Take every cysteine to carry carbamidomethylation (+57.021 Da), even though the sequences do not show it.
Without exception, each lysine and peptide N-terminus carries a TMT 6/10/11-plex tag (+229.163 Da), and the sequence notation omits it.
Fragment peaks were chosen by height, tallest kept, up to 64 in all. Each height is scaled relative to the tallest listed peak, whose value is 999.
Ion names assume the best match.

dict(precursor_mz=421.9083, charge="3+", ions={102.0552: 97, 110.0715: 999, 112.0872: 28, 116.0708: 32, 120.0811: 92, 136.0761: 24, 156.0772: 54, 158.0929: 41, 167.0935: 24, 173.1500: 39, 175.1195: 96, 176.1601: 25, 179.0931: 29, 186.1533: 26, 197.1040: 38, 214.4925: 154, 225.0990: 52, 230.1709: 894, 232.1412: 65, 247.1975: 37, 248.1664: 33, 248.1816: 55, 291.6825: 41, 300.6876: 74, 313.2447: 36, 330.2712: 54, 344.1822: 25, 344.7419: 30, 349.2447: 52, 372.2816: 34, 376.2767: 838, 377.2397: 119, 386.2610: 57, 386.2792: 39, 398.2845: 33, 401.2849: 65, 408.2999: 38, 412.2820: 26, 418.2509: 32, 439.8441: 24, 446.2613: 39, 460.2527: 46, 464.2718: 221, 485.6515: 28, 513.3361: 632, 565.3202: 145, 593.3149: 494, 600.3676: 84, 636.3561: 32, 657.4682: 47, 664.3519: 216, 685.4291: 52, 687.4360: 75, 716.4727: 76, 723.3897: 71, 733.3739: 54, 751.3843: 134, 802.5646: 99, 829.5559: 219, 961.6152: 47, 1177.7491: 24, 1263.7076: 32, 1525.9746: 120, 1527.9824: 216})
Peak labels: imm H = 110.0715; cleaved tag = 230.1709; y1 = 376.2767; y2 = 513.3361; b3 = 593.3149; b2 = 464.2718; b4 = 664.3519; a3 = 565.3202; b5 = 751.3843; b1 = 377.2397; imm E = 102.0552; imm F = 120.0811; y3 = 600.3676; y3 2+ = 300.6876; a5 = 723.3897; b5-H2O = 733.3739; a1 = 349.2447; internal SH = 225.0990; y3-H2O 2+ = 291.6825; b2-H2O = 446.2613; internal SH-CO = 197.1040; a4 = 636.3561; prec = 1263.7076
Best candidate: FSEASHK
P(correct): 0.99
Also possible: none
Mods: only the fixed ones | Elemental formula: C51[13C]8H92N12[15N]2O16 | Share of listed intensity explained: 70% | From protein: Dystonin (DST, Q03001) | Neutral mass: 1262.703 Da | Order taken from the database: none

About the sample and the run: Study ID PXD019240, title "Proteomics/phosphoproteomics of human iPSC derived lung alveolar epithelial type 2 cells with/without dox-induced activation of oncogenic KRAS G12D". Organism of origin: Homo sapiens. Experimental condition: strain: iPSC line with NKX2-1 GFP and SFTPC tdTomato reporters; material: iPSC-derived alveolar epithelial type 2 cells; genotype: doxycycline-inducible KRAS G12D in AAVS1; extract: whole proteome; tmt mix: doxycycline vs vehicle. Protein digestion was performed with trypsin. Acquisition was done on Q Exactive HF-X. Where isotope peaks gave a fragment's charge, it was converted to its singly charged m/z.